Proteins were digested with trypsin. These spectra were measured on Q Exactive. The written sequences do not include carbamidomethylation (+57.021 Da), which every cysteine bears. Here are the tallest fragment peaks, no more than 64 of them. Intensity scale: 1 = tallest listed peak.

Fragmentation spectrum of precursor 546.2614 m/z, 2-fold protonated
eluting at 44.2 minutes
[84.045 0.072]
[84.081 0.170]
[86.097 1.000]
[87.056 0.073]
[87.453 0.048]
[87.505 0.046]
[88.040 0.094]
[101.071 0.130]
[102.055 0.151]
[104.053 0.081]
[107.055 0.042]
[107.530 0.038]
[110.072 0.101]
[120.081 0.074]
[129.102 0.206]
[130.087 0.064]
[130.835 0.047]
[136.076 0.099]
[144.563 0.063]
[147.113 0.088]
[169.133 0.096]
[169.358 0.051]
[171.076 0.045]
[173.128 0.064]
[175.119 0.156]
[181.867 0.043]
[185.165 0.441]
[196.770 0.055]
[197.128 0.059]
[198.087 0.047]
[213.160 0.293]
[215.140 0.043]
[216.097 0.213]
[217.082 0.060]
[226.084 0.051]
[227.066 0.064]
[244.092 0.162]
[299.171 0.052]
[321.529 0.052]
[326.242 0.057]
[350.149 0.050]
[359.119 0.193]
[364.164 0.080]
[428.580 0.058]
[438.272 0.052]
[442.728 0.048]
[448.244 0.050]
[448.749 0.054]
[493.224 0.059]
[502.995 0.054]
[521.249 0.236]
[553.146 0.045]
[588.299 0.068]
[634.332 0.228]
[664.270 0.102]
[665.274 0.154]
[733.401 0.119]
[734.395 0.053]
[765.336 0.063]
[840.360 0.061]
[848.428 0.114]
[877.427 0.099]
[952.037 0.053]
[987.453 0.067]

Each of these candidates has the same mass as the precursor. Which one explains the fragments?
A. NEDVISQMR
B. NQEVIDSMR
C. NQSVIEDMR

Answer: A

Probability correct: 99%
Interpreted peaks: y1 (175.12); y4 (521.25); y5 (634.33); y6 (733.40); y7 (848.43); b2 (244.09); b3 (359.12); b2-H2O (226.08); b2-NH3 (227.07); a1 (87.06); a2 (216.10); Imm-E-H2O (84.05); Imm-L/I (86.10); Imm-D (88.04); Imm-Q (101.07); Imm-E (102.06); Imm-M (104.05)